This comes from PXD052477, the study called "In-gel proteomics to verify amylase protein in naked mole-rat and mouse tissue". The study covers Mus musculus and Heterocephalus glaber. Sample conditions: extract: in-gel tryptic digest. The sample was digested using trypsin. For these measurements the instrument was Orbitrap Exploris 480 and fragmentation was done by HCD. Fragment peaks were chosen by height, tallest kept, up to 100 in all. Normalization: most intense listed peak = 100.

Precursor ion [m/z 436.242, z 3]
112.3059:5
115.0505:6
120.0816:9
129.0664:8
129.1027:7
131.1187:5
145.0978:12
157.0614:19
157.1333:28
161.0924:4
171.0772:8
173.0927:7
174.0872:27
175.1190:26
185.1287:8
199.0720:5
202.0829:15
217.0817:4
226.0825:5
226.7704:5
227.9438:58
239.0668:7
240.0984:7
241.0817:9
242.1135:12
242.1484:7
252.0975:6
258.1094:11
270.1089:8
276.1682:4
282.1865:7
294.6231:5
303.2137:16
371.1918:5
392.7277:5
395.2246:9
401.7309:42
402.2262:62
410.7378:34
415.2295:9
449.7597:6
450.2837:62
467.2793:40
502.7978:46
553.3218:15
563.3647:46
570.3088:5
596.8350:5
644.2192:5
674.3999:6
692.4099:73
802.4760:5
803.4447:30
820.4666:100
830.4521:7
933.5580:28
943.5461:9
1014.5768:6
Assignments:
imm. F	120.08
internal TA-CO	145.10
internal AI-CO	157.13
internal TA	173.09
a2	174.09
y1	175.12
internal AI	185.13
b2	202.08
internal QE-H2O	240.10
internal IQ	242.15
internal QE	258.11
internal FK	276.17
y4^2+	282.19
y2	303.21
internal IQE	371.19
y6-H2O^2+	401.73
y6-NH3^2+	402.23
y6^2+	410.74
y3	450.28
y7^2+	467.28
y8^2+	502.80
y9^2+	553.32
y4	563.36
y10^2+	596.84
y5-H2O	674.40
y5	692.41
y6-NH3	803.44
y6	820.47
y7	933.56
Proposed peptides:
1. NSTAIQELFKR 0.99
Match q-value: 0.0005; Precursor neutral mass: 1305.704 Da